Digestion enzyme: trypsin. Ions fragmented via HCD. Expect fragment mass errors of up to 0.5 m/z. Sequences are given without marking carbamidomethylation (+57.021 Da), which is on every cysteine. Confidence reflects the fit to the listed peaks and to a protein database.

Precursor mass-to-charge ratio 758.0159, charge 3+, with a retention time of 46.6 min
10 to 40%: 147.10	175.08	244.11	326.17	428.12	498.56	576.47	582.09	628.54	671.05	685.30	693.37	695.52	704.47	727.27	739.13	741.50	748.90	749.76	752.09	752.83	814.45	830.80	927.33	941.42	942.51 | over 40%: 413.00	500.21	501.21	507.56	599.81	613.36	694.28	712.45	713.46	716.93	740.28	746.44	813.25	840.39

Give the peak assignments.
{"147.10": "y1 +K", "500.21": "y4 +SHE", "613.36": "y5 +I", "712.45": "y6 +V", "840.39": "y7 +Q", "941.42": "y8 +T", "671.05": "y18³⁺", "175.08": "b2 +SS", "813.25": "b8", "927.33": "b9 +N", "507.56": "b10²⁺ +S", "716.93": "b14²⁺", "830.80": "b16²⁺ +QV", "498.56": "b10-H2O²⁺", "752.09": "precursor-H2O³⁺", "713.46": "y6 isotope", "942.51": "y8 isotope"}

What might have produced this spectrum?
SSSGHEVENSTTDTQVISHEK (0.99)

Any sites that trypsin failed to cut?
No.

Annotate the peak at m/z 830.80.
The ion b16²⁺ gives the peak at m/z 830.80; it corresponds to the first 16 residues (SSSGHEVENSTTDTQV), charge 2+.